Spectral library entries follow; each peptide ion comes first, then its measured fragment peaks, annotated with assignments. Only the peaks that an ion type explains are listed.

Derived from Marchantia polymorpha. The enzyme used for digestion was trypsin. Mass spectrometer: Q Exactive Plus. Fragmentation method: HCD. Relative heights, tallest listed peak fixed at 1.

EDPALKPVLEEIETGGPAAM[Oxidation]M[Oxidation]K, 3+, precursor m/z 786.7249
1. 102.06 0.522 a1
2. 129.10 0.743 y1-18
3. 130.09 0.174 y1-17
4. 147.11 0.433 y1
5. 155.08 0.211 internal GP
6. 169.10 0.256 internal PA
7. 185.16 0.312 internal VL-28
8. 197.13 0.252 internal PV
9. 213.09 0.200 internal DP
10. 213.16 0.207 internal VL
11. 215.14 0.317 internal LE-28
12. 227.07 0.194 b2-18
13. 243.13 0.366 internal LE
14. 245.08 0.314 b2
15. 259.09 0.175 internal EE
16. 282.18 0.291 internal PAL
17. 294.15 0.261 y2
18. 340.66 0.406 y6^2
19. 369.17 0.300 y7^2
20. 395.15 0.309 b4-18
21. 413.16 0.249 b4
22. 441.18 0.318 y3
23. 448.21 0.200 y9^2
24. 508.24 0.224 b5-18
25. 512.22 0.313 y4
26. 526.25 0.527 b5
27. 611.32 0.410 b11^2
28. 616.31 0.329 y6-64
29. 673.33 0.499 y7-64
30. 680.31 0.673 y6
31. 730.36 0.633 y8-64
32. 737.33 0.927 y7
33. 794.35 1.000 y8
34. 831.40 0.604 y9-64
35. 895.40 0.752 y9
36. 960.44 0.361 y10-64
37. 1024.43 0.590 y10
38. 1221.64 0.725 b11
ID confidence: secure

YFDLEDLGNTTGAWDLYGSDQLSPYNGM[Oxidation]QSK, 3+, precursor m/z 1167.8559
1. 129.10 0.054 y1-18
2. 136.08 0.395 Y immonium
3. 147.11 0.055 y1
4. 159.09 0.185 W immonium
5. 201.12 0.065 internal LS
6. 229.12 0.071 internal DL
7. 234.14 0.119 y2
8. 244.09 0.114 internal DQ
9. 283.14 0.127 a2
10. 302.11 0.107 internal WD
11. 311.14 0.064 b2
12. 331.12 0.045 internal SDQ
13. 358.16 0.073 internal DLE
14. 362.20 0.074 y3
15. 375.17 0.047 internal PYN
16. 388.15 0.077 internal GSDQ
17. 423.15 0.060 internal YGSD
18. 426.16 0.257 b3
19. 430.17 0.055 internal GAWD
20. 470.71 0.210 y8^2
21. 511.26 0.050 a4
22. 514.23 0.084 y9^2
23. 539.25 0.057 b4
24. 566.26 0.211 y5
25. 616.31 0.075 y6-64
26. 668.29 0.092 b5
27. 680.30 0.223 y6
28. 765.31 0.047 b6-18
29. 783.32 0.122 b6
30. 843.37 0.085 y7
31. 876.42 0.308 y8-64
32. 878.40 0.048 b7-18
33. 896.40 0.101 b7
34. 922.41 0.043 y8-18
35. 923.40 0.107 y8-17
36. 940.42 1.000 y8
37. 963.45 0.226 y9-64
38. 1010.43 0.076 y9-17
39. 1027.45 0.722 y9
40. 1076.54 0.049 y10-64
41. 1140.54 0.156 y10
42. 1251.56 0.071 b11-18
43. 1268.59 0.048 y11
44. 1380.60 0.057 b13-17
45. 1383.62 0.052 y12
46. 1397.62 0.057 b13
47. 1463.66 0.042 y14-64
48. 1510.64 0.042 y14-17
49. 1527.67 0.153 y14
50. 1690.74 0.050 y15
ID confidence: secure